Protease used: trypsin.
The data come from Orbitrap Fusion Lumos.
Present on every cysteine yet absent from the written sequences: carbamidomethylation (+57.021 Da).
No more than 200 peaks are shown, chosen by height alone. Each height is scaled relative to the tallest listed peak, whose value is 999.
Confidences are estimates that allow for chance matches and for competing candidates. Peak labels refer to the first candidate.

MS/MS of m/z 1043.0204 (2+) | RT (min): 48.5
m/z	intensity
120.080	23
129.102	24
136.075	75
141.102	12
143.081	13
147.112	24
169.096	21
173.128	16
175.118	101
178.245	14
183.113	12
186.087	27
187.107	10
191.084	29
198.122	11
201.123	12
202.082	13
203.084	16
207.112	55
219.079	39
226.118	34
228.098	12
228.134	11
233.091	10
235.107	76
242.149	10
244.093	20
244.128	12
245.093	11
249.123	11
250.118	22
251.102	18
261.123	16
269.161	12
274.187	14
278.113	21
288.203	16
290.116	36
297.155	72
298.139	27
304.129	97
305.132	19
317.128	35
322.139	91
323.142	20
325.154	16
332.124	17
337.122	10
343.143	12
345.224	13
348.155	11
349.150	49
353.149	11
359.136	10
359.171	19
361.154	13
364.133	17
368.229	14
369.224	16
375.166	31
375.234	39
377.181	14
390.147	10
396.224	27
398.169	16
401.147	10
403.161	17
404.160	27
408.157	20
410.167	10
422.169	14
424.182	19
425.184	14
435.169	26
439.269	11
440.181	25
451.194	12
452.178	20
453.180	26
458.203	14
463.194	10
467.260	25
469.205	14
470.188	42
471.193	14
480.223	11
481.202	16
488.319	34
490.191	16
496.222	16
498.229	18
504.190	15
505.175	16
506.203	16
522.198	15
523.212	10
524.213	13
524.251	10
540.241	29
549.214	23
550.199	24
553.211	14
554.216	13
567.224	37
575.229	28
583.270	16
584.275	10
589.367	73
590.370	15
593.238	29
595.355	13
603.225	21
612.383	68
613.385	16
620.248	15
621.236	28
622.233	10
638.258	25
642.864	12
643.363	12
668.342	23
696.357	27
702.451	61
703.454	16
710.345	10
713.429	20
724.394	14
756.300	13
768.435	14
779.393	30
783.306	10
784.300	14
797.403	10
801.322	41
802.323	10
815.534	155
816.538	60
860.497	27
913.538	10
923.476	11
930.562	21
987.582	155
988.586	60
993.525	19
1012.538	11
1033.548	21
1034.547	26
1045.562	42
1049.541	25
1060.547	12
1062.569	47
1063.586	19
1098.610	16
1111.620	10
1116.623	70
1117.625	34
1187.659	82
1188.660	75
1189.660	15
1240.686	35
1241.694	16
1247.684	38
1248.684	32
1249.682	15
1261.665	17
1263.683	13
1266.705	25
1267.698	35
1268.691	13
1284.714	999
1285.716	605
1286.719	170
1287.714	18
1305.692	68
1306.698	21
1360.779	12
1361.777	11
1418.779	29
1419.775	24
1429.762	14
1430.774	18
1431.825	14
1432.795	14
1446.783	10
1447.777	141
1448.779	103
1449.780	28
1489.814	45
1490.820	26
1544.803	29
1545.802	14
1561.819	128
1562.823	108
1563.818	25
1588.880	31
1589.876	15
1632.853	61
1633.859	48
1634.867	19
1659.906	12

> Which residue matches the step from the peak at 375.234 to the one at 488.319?
The spacing comes out at 113.085. That corresponds to leucine or isoleucine (L/I), residue mass 113.084.

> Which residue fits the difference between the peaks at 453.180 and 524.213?
Gap: 71.033 | Match: alanine (A) | Residue mass: 71.037

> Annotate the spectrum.
* 136.075 = Imm-Y
* 141.102 = int. PA-CO
* 169.096 = int. PA
* 173.128 = int. TV-CO
* 175.118 = y1
* 183.113 = int. TV-H2O
* 186.087 = int. AN
* 191.084 = int. SM-CO
* 201.123 = int. TV
* 203.084 = int. MA
* 207.112 = a2
* 219.079 = int. SM
* 233.091 = int. YS-H2O
* 235.107 = b2
* 250.118 = int. NY-CO
* 251.102 = int. YS
* 261.123 = int. YP
* 274.187 = y2
* 278.113 = int. NY
* 290.116 = int. SMA
* 298.139 = int. PAE
* 304.129 = b3-H2O
* 305.132 = b3-H2O M+1
* 317.128 = int. MAN
* 322.139 = b3
* 323.142 = b3 M+1
* 349.150 = int. ANY
* 375.166 = int. NYP
* 375.234 = y3
* 404.160 = int. SMAN
* 425.184 = a4
* 435.169 = b4-H2O
* 453.180 = b4
* 470.188 = int. PAEGD
* 471.193 = int. PAEGD M+1
* 488.319 = y4
* 496.222 = a5
* 506.203 = b5-H2O
* 524.213 = b5
* 583.270 = int. PAEGDI
* 584.275 = int. PAEGDI M+1
* 589.367 = y5
* 590.370 = y5 M+1
* 620.248 = b6-H2O
* 621.236 = b6-NH3
* 638.258 = b6
* 642.864 = y12++
* 643.363 = y12++ M+1
* 702.451 = y6
* 703.454 = y6 M+1
* 724.394 = y13++
* 783.306 = b7-H2O
* 784.300 = b7-NH3
* 801.322 = b7
* 802.323 = b7 M+1
* 815.534 = y7
* 816.538 = y7 M+1
* 913.538 = y8-NH3
* 930.562 = y8
* 987.582 = y9
* 988.586 = y9 M+1
* 1098.610 = y10-H2O
* 1116.623 = y10
* 1117.625 = y10 M+1
* 1187.659 = y11
* 1188.660 = y11 M+1
* 1189.660 = y11 M+2
* 1266.705 = y12-H2O
* 1267.698 = y12-NH3
* 1268.691 = y12-NH3 M+1
* 1284.714 = y12
* 1285.716 = y12 M+1
* 1286.719 = y12 M+2
* 1287.714 = y12 M+3
* 1429.762 = y13-H2O
* 1430.774 = y13-H2O M+1
* 1447.777 = y13
* 1448.779 = y13 M+1
* 1449.780 = y13 M+2
* 1544.803 = y14-NH3
* 1545.802 = y14-NH3 M+1
* 1561.819 = y14
* 1562.823 = y14 M+1
* 1563.818 = y14 M+2
* 1632.853 = y15
* 1633.859 = y15 M+1
* 1634.867 = y15 M+2

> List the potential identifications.
AYSMANYPAEGDIITLTVR (0.99)

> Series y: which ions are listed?
y1, y2, y3, y4, y5, y6, y7, y8, y9, y10, y11, y12, y13, y14 and y15.

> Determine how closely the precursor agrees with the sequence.
The m/z calculates to 1043.0197, so the error is +0.7 ppm.

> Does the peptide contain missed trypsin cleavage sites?
None were missed.